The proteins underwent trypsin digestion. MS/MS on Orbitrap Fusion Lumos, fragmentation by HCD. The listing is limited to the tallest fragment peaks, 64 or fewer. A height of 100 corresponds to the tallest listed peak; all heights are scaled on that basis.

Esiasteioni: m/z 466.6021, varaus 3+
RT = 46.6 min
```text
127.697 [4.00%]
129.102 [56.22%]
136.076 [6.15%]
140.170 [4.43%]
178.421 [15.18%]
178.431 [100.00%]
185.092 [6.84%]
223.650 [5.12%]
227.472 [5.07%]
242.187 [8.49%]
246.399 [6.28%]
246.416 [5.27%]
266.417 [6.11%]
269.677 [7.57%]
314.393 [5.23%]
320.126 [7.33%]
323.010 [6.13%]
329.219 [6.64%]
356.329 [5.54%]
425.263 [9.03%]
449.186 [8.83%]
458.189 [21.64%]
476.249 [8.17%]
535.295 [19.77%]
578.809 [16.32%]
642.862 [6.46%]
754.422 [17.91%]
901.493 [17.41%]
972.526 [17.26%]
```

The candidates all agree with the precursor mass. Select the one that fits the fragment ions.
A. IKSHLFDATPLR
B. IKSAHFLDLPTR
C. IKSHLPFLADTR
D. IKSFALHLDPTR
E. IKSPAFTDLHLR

Answer E: IKSPAFTDLHLR.

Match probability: 99%
Peak assignments:
242.187,b2
269.677,y4^2
329.219,b3
425.263,y3
535.295,y9^2
578.809,y10^2
642.862,y11^2
754.422,y6
901.493,y7
972.526,y8